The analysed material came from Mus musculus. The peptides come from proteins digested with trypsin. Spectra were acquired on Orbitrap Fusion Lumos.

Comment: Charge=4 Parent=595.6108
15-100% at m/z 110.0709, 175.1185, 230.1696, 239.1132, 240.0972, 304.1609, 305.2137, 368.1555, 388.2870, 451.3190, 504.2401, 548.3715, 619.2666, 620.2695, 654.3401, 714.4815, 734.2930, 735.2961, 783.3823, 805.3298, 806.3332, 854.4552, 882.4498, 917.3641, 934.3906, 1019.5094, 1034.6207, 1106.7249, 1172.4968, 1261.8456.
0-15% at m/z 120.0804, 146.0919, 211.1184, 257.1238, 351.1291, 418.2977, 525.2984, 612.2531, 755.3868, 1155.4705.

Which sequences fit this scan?
[+304.2071]-GYEEVHVPALK[+304.2071]PK[+304.2071]
P(correct): 99%

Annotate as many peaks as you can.
imm H at 110.0709 | tag ion at 305.2137 | y1 at 451.3190 | b2 at 525.2984 | y2 at 548.3715 | b3 at 654.3401 | int PALK[+304.2071] at 714.4815 | a4 at 755.3868 | b4 at 783.3823 | a5 at 854.4552 | b5 at 882.4498 | b6 at 1019.5094 | y6 at 1261.8456